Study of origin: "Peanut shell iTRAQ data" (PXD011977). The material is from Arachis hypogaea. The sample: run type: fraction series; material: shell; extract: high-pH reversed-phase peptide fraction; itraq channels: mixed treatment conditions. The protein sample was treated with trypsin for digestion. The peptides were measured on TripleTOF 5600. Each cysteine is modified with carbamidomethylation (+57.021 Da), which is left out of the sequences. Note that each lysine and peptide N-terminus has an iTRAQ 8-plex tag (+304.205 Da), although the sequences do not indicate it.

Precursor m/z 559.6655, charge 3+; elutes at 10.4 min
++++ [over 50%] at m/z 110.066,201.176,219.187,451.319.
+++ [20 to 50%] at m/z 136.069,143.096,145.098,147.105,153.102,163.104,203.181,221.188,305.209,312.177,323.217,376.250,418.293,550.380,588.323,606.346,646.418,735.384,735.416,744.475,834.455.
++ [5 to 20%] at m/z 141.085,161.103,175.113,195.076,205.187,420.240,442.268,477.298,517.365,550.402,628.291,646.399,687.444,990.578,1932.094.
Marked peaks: 451.319 is y1, 550.380 is y2, 687.444 is y3, 744.475 is y4, 376.250 is b1, 477.298 is b2, 606.346 is b3, 735.384 is b4, 834.455 is b5, 588.323 is b3-H2O
Candidates, best first:
#1 ATEEVVGHVK (0.99)
Molecular formula: C60[13C]14H125N19[15N]2O22
Theoretical neutral mass: 1675.9718 Da
Matched intensity: 28%
Cleavages seen: 9 of 9
Measured neutral mass: 1675.975 Da